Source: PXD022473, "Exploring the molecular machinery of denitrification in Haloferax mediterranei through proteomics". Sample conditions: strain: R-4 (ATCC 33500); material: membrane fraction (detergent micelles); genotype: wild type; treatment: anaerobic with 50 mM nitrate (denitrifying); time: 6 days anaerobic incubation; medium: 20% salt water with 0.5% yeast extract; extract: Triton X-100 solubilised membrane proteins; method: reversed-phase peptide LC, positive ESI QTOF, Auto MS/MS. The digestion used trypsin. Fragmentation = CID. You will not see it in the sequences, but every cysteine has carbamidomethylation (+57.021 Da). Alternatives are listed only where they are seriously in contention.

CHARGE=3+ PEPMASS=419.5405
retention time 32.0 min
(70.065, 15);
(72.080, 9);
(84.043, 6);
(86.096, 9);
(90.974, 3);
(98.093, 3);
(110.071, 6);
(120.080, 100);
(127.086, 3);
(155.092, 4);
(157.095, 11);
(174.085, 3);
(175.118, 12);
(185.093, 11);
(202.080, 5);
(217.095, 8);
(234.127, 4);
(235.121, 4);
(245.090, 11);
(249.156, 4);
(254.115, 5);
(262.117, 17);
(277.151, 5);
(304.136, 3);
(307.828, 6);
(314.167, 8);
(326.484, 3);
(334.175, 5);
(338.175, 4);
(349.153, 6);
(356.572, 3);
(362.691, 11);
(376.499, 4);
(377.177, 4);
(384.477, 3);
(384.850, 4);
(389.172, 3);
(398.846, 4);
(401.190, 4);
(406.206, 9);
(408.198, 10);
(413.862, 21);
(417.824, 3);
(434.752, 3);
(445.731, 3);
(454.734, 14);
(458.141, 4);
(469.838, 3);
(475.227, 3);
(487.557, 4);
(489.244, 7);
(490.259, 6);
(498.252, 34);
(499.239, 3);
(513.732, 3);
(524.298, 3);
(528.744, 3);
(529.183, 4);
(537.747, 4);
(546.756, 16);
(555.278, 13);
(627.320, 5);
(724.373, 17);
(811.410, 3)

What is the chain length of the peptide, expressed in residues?
Residue count: 11.

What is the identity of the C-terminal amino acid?
Arginine, written R.

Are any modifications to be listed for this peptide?
Modifications to report: none.

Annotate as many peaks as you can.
{"immonium F": 120.08, "y9++": 498.25, "p-NH3+++": 413.86, "y6": 724.37, "b2": 262.12, "y10-NH3++": 546.76, "immonium P": 70.07, "y8++": 454.73, "y10++": 555.28, "y1": 175.12, "int. SP-CO": 157.10, "b2-NH3": 245.09, "int. SP": 185.09, "y6++": 362.69, "y7++": 406.21, "immonium L/I": 86.10, "y5++": 314.17, "y9-H2O++": 489.24, "immonium H": 110.07, "y4": 490.26, "b3": 349.15, "y5": 627.32, "a2": 234.13, "int. PH": 235.12, "y3": 377.18, "y7": 811.41, "b9-H2O++": 475.23, "y8-H2O++": 445.73}

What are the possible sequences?
FNSPSPHLSDR
Estimated confidence: very high

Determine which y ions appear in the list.
y1, y3, y4, y5, y6, y7, y8, y9 and y10.

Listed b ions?
b2 and b3.

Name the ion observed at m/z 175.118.
That's y1 at m/z 175.118, in other words the last residue (R), charge 1+.